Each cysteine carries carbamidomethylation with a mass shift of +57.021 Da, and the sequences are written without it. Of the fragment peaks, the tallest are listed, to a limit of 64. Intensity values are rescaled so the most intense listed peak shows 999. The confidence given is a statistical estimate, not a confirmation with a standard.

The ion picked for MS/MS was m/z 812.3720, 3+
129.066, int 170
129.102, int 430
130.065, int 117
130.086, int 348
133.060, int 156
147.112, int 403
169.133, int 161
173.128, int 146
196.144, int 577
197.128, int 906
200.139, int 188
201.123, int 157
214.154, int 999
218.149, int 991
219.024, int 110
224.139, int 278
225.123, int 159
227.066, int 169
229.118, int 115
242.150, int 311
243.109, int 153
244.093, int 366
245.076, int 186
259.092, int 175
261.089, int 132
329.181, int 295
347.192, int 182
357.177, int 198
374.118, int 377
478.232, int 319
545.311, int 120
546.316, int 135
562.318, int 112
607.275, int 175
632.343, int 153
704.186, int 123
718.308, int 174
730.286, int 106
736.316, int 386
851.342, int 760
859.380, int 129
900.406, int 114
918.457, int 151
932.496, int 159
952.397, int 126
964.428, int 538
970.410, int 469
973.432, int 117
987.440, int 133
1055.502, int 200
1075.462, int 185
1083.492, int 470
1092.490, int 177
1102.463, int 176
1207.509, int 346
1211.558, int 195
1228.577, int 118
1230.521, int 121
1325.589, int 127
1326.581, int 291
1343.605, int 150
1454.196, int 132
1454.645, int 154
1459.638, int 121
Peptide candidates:
* QLEEERN(deam)SLQDQLDEEMEAK	90%
PTMs: deamidation on N7
Calculated monoisotopic mass: 2434.0806 Da
Precursor error: +5.6 ppm
Bonds covered: 13 of 19
Assigned peaks: 214.154: a2, 218.149: y2, 851.342: y7, 964.428: y8, 1083.492: b9-17, 970.410: b8-17, 129.102: y1-18, 147.112: y1, 736.316: y6, 374.118: int DEE, 244.093: int QD, 130.086: y1-17, 1207.509: y10, 478.232: y4, 242.150: b2, 329.181: y3-18, 1326.581: b11-17, 224.139: b2-18, 357.177: int LQD, 1211.558: b10-17, 200.139: y2-18, 245.076: int DE, 1075.462: y9-17, 347.192: y3, 1092.490: y9, 259.092: int EE, 607.275: y5, 718.308: y6-18, 227.066: int DE-18, 225.123: b2-17, 201.123: y2-17, 1454.645: b12-17, 1343.605: b11, 987.440: b8, 261.089: int EM, 1325.589: b11-18, 1228.577: b10, 229.118: int LD, 900.406: b7

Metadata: organism=Homo sapiens. Conditions of this sample: clinical group: histologically normal; time: adult; material: rectum; extract: basic reversed-phase peptide fractionation; method: basic reversed-phase fractionation, LTQ Orbitrap Elite; fraction: 12. The protease here was trypsin. Precursors were fragmented using HCD.